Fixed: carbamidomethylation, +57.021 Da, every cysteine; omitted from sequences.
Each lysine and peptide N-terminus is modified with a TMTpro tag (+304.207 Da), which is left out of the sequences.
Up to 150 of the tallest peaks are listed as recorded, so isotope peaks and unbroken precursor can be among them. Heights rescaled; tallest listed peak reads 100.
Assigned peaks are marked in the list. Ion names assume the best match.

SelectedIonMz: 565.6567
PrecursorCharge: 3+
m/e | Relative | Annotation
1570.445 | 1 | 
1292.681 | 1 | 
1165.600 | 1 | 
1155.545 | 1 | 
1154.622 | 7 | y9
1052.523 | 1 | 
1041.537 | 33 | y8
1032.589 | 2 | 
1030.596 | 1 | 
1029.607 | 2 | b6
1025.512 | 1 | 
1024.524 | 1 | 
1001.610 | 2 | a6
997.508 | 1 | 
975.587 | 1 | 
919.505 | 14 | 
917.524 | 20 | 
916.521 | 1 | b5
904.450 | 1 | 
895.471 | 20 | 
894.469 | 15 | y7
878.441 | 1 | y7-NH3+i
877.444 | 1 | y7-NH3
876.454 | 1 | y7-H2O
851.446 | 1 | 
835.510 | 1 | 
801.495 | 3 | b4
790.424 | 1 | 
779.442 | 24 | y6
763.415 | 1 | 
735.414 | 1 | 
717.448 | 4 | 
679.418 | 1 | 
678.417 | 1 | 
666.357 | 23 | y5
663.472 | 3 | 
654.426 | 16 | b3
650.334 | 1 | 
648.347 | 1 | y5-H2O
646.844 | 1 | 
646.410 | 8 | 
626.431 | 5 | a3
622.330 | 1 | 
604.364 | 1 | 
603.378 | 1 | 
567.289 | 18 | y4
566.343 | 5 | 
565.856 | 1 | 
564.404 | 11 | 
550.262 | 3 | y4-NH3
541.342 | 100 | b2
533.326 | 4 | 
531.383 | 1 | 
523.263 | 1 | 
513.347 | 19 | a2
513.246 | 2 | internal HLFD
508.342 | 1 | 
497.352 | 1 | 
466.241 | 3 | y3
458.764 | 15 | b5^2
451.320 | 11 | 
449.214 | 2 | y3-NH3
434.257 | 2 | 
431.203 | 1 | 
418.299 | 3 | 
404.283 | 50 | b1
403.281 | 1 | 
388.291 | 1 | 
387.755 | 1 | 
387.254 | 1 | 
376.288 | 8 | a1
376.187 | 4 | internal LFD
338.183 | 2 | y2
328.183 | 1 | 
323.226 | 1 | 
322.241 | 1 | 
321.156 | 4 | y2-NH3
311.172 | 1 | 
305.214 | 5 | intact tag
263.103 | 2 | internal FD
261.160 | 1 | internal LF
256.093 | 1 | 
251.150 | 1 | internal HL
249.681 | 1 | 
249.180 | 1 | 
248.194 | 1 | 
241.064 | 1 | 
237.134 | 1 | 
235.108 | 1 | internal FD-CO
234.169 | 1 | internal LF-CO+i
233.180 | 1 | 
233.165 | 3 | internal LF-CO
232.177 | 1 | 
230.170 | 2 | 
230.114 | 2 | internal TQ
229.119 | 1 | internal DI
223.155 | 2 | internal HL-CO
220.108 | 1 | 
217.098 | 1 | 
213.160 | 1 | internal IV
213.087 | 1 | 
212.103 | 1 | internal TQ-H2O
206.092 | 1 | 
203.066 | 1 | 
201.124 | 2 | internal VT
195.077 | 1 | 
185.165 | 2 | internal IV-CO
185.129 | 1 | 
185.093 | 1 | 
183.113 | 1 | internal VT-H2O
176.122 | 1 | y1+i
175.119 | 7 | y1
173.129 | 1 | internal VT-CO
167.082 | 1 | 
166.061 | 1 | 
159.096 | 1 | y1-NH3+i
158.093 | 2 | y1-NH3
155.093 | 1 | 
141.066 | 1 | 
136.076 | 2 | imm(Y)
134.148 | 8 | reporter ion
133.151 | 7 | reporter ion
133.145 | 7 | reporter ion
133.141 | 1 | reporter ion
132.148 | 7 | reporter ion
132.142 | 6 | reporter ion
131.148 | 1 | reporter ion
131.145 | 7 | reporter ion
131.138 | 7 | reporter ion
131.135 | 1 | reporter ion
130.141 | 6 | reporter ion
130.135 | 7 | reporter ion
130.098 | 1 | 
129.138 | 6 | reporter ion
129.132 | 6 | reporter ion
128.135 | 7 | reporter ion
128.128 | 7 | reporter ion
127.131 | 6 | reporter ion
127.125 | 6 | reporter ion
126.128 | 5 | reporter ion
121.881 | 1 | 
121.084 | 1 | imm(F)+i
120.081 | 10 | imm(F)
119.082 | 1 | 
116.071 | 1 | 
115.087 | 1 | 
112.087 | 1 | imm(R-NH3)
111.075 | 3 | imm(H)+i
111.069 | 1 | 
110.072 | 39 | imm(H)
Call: VHLFDIVTQYR - 99%
Modified residues: only the fixed ones | Intensity explained: 79% | Protein: Conserved oligomeric Golgi complex subunit 8 (COG8, A0A9F2WFB6) | Protein's organism: Python bivittatus | Precursor neutral mass: 1693.948 Da | Residues whose order the peaks leave open: none

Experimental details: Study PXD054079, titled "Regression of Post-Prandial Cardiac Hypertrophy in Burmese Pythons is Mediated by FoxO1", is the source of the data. The sample under study is from Python bivittatus. Sample details: material: heart ventricle tissue; mixed: pooled feeding timepoints (TMT multiplex). Protein cleavage by trypsin. MS/MS acquired on Q Exactive HF-X. Fragment m/z values are singly charged equivalents where a charge could be assigned, and as recorded otherwise.